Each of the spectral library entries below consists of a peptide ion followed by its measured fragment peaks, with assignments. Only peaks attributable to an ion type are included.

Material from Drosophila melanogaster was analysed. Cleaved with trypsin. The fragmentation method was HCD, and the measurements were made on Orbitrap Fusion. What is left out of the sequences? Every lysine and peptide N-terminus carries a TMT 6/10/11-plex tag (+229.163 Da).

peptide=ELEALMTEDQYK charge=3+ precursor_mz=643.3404
136.076   87 (imm. Y) | 203.103   67 (int TE-28) | 205.100   19 (int MT-28) | 213.087   26 (int TE-18) | 215.085   60 (int MT-18) |
230.170   235 (intact tag) | 231.097   72 (int TE) | 233.095   33 (int MT) | 244.093   43 (int DQ) | 331.217   27 (a1) |
346.124   48 (int TED) | 359.212   102 (b1) | 376.275   619 (y1) | 444.301   21 (a2) | 472.296   98 (b2) |
539.339   476 (y2) | 573.344   42 (a3) | 601.339   484 (b3) | 650.370   196 (y3-17) | 667.397   176 (y3) |
672.376   999 (b4) | 757.465   109 (a5) | 765.396   22 (y4-17) | 782.424   199 (y4) | 785.460   802 (b5) |
893.456   36 (y5-18) | 911.467   78 (y5) | 916.501   156 (b6) | 999.538   52 (b7-18) | 1012.516   111 (y6) |
1017.548   27 (b7) | 1261.618   19 (b9)
Confidence in the match: 99%

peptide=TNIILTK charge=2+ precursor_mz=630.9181
200.139   44 (int NI-28) | 228.134   56 (int NI) | 230.170   999 (intact tag) | 303.223   172 (a1) | 331.218   314 (b1) |
341.218   43 (int NII) | 376.276   479 (y1) | 417.266   86 (a2) | 427.250   48 (b2-18) | 445.261   606 (b2) |
459.313   23 (y2-18) | 477.324   574 (y2) | 530.350   519 (a3) | 558.345   779 (b3) | 572.397   23 (y3-18) |
590.408   701 (y3) | 621.914   148 (precursor-18^2+) | 622.408   158 (precursor-17^2+) | 643.434   96 (a4) | 671.430   716 (b4) |
703.492   549 (y4) | 756.519   31 (a5) | 784.514   408 (b5) | 816.577   154 (y5) | 857.567   20 (a6) |
867.551   29 (b6-18) | 885.562   144 (b6) | 913.593   25 (y6-17) | 930.620   231 (y6)
Confidence in the match: 99%

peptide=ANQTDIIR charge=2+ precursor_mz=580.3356
158.092   136 (y1-17) | 175.119   999 (y1) | 230.170   720 (intact tag) | 271.176   167 (y2-17) | 273.212   197 (a1) |
288.203   324 (y2) | 301.207   400 (b1) | 401.287   514 (y3) | 415.250   134 (b2) | 516.316   72 (y4) |
543.309   87 (b3) | 759.383   354 (b5)
Confidence in the match: 99%

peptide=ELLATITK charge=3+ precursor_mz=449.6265
155.081   16 (int AT-18) | 173.092   14 (int AT) | 187.144   112 (int TI-28) | 197.128   15 (int TI-18) | 215.139   22 (int TI) |
230.170   184 (intact tag) | 316.186   12 (int TIT) | 331.218   55 (a1) | 359.212   318 (b1) | 376.275   372 (y1) |
444.302   110 (a2) | 459.312   26 (y2-18) | 472.297   619 (b2) | 477.323   999 (y2) | 557.386   86 (a3) |
567.370   11 (b3-18) | 572.397   15 (y3-18) | 585.380   619 (b3) | 590.407   138 (y3) | 628.423   35 (a4) |
656.418   434 (b4) | 673.444   15 (y4-18) | 691.455   48 (y4) | 729.471   38 (a5) | 739.455   231 (b5-18) |
744.481   10 (y5-18) | 757.465   141 (b5)
Confidence in the match: 99%